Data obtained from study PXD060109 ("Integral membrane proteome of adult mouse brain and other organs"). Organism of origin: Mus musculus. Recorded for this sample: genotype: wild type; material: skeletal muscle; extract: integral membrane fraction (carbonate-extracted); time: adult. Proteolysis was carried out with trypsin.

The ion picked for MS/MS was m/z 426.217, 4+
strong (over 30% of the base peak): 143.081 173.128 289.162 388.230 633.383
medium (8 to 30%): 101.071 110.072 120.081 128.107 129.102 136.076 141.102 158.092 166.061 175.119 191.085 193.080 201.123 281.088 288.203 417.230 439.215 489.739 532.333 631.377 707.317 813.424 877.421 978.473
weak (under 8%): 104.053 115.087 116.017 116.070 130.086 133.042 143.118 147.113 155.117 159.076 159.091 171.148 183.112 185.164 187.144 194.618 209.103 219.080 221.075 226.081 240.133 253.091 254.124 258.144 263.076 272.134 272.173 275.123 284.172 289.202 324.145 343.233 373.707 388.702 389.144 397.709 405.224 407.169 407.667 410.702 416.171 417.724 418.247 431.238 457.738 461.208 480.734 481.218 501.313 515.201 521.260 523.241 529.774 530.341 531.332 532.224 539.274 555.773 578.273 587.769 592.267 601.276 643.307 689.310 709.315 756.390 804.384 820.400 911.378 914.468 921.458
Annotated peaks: 289.162: y(3), 388.230: y(4), 281.088: b(2), 175.119: y(1), 110.072: imm. H, 166.061: b(1), 158.092: y(1)-NH3, 501.313: y(5), 601.276: b(10)^2+, 133.042: imm. C(cam), 521.260: b(9)^2+, 515.201: b(4), 272.134: y(3)-NH3, 253.091: a(2), 263.076: b(2)-H2O, 592.267: b(10)-H2O^2+, 194.618: y(4)^2+
Best candidate: [Formyl]-HDPHKLVEGC[Carbamidomethyl]LVGGR (confidence 0.85)
Modified residues: formylation on the N-terminus and carbamidomethylation on C10
Formula: C72H116N24O22S
Monoisotopic mass: 1700.8417 Da
Backbone bonds with an ion: 8 of 14
Protein match: NADH dehydrogenase [ubiquinone] flavoprotein 1, mitochondrial (Ndufv1, Q91YT0)
Observed mass: 1700.839 Da
Residues the ladder does not order: P3-H4, K5-G9